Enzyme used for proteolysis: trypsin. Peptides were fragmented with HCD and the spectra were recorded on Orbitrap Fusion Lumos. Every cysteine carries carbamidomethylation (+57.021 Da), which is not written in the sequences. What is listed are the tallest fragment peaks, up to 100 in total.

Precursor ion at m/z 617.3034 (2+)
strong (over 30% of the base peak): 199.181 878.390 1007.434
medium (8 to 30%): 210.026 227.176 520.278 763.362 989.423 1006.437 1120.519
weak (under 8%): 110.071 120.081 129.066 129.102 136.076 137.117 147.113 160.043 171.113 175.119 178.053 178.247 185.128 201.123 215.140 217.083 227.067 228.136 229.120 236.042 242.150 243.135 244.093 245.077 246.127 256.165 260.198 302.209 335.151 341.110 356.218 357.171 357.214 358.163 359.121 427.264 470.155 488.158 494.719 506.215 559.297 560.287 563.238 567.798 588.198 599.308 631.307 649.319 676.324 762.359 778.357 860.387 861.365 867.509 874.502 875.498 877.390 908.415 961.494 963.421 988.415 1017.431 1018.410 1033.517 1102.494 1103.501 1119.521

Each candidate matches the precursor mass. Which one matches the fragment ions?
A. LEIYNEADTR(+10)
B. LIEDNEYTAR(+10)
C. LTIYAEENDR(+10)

Option: B; peptide: LIEDNEYTAR(+10). The b and y ions that match come to 7 for A, 12 for B and 3 for C.

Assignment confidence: 99%
Fragment matches: 185.13 [y1] | 256.17 [y2] | 357.21 [y3] | 520.28 [y4] | 649.32 [y5] | 763.36 [y6] | 878.39 [y7] | 1007.43 [y8] | 1120.52 [y9] | 227.18 [b2] | 356.22 [b3] | 877.39 [b7] | 631.31 [y5-18] | 860.39 [y7-18] | 861.37 [y7-17] | 989.42 [y8-18] | 199.18 [a2] | 215.14 [int(IE-28)] | 217.08 [int(ED-28)] | 227.07 [int(ED-18)] | 243.14 [int(IE)] | 244.09 [int(NE)] | 245.08 [int(ED)] | 341.11 [int(EDN-18)] | 358.16 [int(IED)] | 359.12 [int(EDN)] | 136.08 [Y immonium]